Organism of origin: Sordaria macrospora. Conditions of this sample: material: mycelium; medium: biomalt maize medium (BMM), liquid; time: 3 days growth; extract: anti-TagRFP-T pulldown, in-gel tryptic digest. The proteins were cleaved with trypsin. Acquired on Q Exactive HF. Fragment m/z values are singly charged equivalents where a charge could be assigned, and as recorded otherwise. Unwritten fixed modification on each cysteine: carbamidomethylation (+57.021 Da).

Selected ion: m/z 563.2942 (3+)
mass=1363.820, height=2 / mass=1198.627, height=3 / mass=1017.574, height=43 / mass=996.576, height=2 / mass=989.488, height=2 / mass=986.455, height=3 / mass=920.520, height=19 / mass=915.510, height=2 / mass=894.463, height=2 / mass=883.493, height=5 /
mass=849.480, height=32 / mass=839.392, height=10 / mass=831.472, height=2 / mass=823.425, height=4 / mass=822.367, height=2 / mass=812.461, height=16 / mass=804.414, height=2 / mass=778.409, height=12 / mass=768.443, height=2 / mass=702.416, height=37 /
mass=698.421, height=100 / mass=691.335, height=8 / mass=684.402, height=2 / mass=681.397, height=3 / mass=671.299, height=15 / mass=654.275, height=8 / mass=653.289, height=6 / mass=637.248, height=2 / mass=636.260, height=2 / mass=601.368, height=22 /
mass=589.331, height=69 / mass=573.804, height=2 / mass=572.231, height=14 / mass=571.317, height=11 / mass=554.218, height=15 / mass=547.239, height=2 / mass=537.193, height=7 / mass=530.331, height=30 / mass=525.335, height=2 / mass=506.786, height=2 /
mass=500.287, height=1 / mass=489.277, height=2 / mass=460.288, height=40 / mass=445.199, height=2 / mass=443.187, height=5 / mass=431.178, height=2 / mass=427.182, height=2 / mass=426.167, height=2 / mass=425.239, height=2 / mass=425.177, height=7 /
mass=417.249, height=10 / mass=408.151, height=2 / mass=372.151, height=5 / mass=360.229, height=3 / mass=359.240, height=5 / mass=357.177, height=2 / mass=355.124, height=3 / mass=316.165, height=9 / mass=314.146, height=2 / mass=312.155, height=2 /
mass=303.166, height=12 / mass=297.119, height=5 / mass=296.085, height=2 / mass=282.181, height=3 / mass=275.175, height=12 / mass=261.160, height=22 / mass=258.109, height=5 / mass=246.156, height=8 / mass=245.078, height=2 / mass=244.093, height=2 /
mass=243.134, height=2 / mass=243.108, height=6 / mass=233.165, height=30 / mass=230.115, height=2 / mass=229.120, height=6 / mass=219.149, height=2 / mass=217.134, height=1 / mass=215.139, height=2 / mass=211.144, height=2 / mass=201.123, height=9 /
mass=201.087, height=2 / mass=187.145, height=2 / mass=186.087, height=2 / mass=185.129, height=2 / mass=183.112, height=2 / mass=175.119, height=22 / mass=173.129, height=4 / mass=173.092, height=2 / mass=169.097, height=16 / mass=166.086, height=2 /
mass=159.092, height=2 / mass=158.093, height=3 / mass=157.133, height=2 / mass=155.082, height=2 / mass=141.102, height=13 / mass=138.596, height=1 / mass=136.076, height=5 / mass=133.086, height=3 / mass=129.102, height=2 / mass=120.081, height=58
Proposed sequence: EANQEVPAFLETIAR [99%]
Calculated monoisotopic mass: 1686.8577 Da
Precursor mass error: +1.8 ppm
Cleavages seen: 12 of 14
Taxon: Sordaria macrospora
Measured neutral mass: 1686.861 Da
Order taken from the database: E1-A2, N3-Q4
Fragment assignments: 589.331: y5+; 120.081: imm F; 1017.574: y9+; 460.288: y4+; 702.416: y6+; 849.480: y7+; 233.165: int(FL-CO); 175.119: y1+; 261.160: int(FL); 920.520: y8+; 169.097: int(PA); 554.218: b5-H2O+; 671.299: b6+; 572.231: b5+; 141.102: int(PA-CO); 571.317: y5-H2O+; 839.392: b8+; 201.123: int(EV-CO); 316.165: int(PAF); 654.275: b6-NH3+; 246.156: y2+; 425.177: b4-H2O+; 653.289: b6-H2O+; 243.108: int(NQ); 229.120: int(EV); 297.119: b3-H2O+; 359.240: y3+; 372.151: int(NQE); 258.109: int(QE); 443.187: b4+; 158.093: y1-NH3+; 986.455: b9+; 243.134: int(LE); 215.139: int(TI); 187.145: int(TI-CO); 185.129: int(IA); 201.087: b2+; 357.177: int(QEV); 314.146: int(ANQ); 684.402: y6-H2O+; 157.133: int(IA-CO); 822.367: b8-NH3+; 831.472: y7-H2O+; 426.167: b4-NH3+; 230.115: int(QE-CO); 186.087: int(AN); 173.092: a2+; 500.287: y9-H2O++